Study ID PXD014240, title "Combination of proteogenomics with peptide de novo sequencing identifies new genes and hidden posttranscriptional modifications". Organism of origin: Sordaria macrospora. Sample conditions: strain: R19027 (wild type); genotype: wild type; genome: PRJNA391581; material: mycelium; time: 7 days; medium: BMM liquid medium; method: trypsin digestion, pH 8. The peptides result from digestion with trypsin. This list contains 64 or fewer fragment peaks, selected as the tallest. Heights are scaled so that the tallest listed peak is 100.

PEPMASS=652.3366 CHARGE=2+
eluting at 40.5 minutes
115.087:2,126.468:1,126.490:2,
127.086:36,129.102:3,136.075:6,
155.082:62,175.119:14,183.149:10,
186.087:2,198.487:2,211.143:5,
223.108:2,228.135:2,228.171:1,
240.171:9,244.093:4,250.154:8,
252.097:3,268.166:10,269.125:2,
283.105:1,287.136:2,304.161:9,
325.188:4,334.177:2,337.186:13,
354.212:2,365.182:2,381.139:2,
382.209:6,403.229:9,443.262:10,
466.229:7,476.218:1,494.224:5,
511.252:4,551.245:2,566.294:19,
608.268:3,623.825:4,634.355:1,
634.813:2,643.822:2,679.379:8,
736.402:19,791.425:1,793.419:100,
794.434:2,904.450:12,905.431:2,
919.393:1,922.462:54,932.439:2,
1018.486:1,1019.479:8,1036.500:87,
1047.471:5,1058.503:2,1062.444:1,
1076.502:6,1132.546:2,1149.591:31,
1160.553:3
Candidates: {"GPLNEGGLYVER": "high, 99%"}
Molecular formula: C57H90N16O19; Calculated monoisotopic mass: 1302.6568 Da; Explained intensity: 87%; Cleavages seen: 11 of 11; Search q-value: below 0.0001; Source protein: Beta-galactosidase (SMACR_01325, A0A8S8ZXG7); Location: 838-849; Observed mass: 1302.659 Da; Residues whose order the peaks leave open: none
Peaks accounted for: 175.119: y(1) +R, 304.161: y(2) +E, 403.229: y(3) +V, 566.294: y(4) +Y, 679.379: y(5) +L, 736.402: y(6) +G, 793.419: y(7) +G, 922.462: y(8) +E, 1036.500: y(9) +N, 1149.591: y(10) +L, 623.825: y(11)++ +P, 155.082: b(2) +GP, 268.166: b(3) +L, 382.209: b(4) +N, 511.252: b(5) +E, 287.136: y(2)-NH3, 904.450: y(8)-H2O, 905.431: y(8)-NH3, 1018.486: y(9)-H2O, 1019.479: y(9)-NH3, 250.154: b(3)-H2O, 365.182: b(4)-NH3, 494.224: b(5)-NH3, 551.245: b(6)-NH3, 608.268: b(7)-NH3, 127.086: a(2), 240.171: a(3), 354.212: a(4), 643.822: precursor-NH3++, 183.149: int PL-CO, 211.143: int PL, 228.135: int LN, 244.093: int NE, 325.188: int PLN, 334.177: int GLY, 136.075: imm. Y